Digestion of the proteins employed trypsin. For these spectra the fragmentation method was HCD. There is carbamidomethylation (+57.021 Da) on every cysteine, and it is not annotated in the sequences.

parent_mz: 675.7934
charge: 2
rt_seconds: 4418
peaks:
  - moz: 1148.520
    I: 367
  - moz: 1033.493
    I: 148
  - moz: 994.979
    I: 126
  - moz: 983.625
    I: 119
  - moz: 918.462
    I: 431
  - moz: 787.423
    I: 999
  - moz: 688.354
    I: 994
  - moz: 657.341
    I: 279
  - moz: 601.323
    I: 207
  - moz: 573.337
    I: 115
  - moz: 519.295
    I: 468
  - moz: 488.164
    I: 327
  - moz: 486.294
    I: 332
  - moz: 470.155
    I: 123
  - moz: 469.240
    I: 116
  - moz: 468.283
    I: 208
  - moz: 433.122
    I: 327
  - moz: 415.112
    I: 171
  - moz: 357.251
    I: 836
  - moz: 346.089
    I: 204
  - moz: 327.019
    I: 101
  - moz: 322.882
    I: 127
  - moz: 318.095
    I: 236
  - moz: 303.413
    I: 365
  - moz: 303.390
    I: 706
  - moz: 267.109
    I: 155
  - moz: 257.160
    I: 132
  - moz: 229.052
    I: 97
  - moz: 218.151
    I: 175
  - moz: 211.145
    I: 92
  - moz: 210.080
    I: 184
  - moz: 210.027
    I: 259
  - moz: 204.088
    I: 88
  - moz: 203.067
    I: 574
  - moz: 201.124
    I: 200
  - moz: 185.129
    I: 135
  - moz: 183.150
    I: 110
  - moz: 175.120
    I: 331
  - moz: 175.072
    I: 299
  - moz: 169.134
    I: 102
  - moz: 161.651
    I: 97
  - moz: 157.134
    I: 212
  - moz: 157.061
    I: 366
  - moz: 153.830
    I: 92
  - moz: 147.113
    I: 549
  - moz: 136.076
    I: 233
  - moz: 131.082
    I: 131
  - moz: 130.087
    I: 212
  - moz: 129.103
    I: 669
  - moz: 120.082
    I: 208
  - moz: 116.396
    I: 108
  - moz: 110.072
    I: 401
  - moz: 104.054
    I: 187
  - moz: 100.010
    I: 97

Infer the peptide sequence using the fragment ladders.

With m/z 675.7934 and charge 2+, the precursor has a neutral mass of 1349.572 Da.

y ions read from the C-terminal end; the starting point is water plus a proton (19.018):
y1 147.113: +128.095 = K
y3 357.251: +210.138 = a mass that would fit L/I + P
y4 486.294: +129.043 = E
y5 601.323: +115.029 = D
y6 688.354: +87.031 = S
y7 787.423: +99.069 = V
y8 918.462: +131.039 = M
y9 1033.493: +115.031 = D
y10 1148.520: +115.027 = D
From the end of the y ladder to the whole peptide (MH+): 202.06 = a mass that would fit A + M, or D + S

Reading from the N-terminal end, the b series starts at a proton (1.007):
b2 203.067: +202.060 = a mass that would fit A + M, or D + S
b3 318.095: +115.028 = D
b4 433.122: +115.027 = D

These steps get as far as <gap 202.060>DDMVSDE<gap 210.138>K, leaving the gaps open.

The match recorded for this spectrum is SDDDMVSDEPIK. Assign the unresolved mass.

202.060 Da is SD, whose residues add up to 202.059.
210.138 Da is PI, whose residues add up to 210.137.
The whole peptide comes to 1349.566 Da, against 1349.572 measured.

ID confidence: 0.99
Annotation:
immonium M: 104.054
y1-18: 129.103
y1-17: 130.087
y1: 147.113
a2: 175.072
internal PI-28: 183.150
b2: 203.067
internal PI: 211.145
b3: 318.095
internal DDD: 346.089
y3: 357.251
b4-18: 415.112
b4: 433.122
y4-18: 468.283
y4: 486.294
y5: 601.323
y6: 688.354
y7: 787.423
y8: 918.462
y9: 1033.493
y10: 1148.520